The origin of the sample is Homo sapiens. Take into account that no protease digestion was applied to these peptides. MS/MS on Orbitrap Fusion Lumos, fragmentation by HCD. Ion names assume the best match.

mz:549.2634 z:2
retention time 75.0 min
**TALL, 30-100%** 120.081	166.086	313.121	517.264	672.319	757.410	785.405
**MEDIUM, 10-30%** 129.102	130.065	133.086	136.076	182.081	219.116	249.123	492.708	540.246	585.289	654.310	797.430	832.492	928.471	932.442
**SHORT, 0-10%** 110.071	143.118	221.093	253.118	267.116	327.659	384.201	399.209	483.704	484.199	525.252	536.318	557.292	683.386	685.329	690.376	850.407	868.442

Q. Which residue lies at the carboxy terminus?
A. It is phenylalanine (F).

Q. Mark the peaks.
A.
166.086: y1
313.121: y2
399.209: b3
585.289: b4
672.319: b5
785.405: b6
932.442: b7
249.123: y2-64
654.310: b5-18
327.659: b5-18(2+)
384.201: b6-18(2+)
868.442: b7-64
557.292: a4
757.410: a6
517.264: precursor-64(2+)
120.081: imm. F

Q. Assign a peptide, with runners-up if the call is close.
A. RQNWSIM[+15.9949]F, probability 99%
Probable second peptide in the scan: AVMNFVVRY [z=2] - y1 182.081, y4 536.318, y5 683.386, y6 797.430, y7 928.471